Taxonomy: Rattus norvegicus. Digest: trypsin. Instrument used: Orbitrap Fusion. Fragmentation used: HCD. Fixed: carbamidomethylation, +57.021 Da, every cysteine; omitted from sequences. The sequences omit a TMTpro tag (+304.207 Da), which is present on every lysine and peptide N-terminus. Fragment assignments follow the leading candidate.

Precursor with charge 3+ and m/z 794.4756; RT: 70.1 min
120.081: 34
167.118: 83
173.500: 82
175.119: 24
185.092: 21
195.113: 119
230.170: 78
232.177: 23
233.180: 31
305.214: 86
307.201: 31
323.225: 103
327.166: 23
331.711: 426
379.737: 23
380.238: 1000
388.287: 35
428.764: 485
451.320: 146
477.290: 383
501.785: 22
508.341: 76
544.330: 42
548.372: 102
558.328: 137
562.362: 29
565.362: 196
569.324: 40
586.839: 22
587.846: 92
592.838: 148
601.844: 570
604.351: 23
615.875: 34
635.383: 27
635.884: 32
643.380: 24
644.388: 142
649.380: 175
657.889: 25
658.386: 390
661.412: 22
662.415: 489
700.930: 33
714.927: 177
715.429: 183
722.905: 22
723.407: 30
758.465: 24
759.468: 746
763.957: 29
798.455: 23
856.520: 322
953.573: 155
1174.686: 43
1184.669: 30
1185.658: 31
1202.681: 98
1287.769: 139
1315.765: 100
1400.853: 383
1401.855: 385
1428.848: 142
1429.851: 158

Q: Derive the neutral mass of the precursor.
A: The expression (m/z − 1.00728) × 3 evaluates to 2380.405 Da.

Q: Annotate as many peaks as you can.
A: 451.320 [y1], 508.341 [y2], 565.362 [y3], 662.415 [y4], 331.711 [y4²⁺], 759.468 [y5], 380.238 [y5²⁺], 856.520 [y6], 428.764 [y6²⁺], 953.573 [y7], 477.290 [y7²⁺], 562.362 [b2], 501.785 [b8²⁺], 558.328 [b9²⁺], 1202.681 [b10], 601.844 [b10²⁺], 1315.765 [b11], 658.386 [b11²⁺], 1428.848 [b12], 714.927 [b12²⁺], 1184.669 [b10-H2O], 1185.658 [b10-NH3], 592.838 [b10-H2O²⁺], 649.380 [b11-H2O²⁺], 1174.686 [a10], 1287.769 [a11], 1400.853 [a12], 167.118 [internal PP-CO], 195.113 [internal PP], 327.166 [internal PASA], 305.214 [cleaved tag], 715.429 [b12²⁺+i], 1401.855 [a12+i], 1429.851 [b12+i]

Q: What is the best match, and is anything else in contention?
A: {"TRPASAGGLSLLPPPPGGK": "99%"}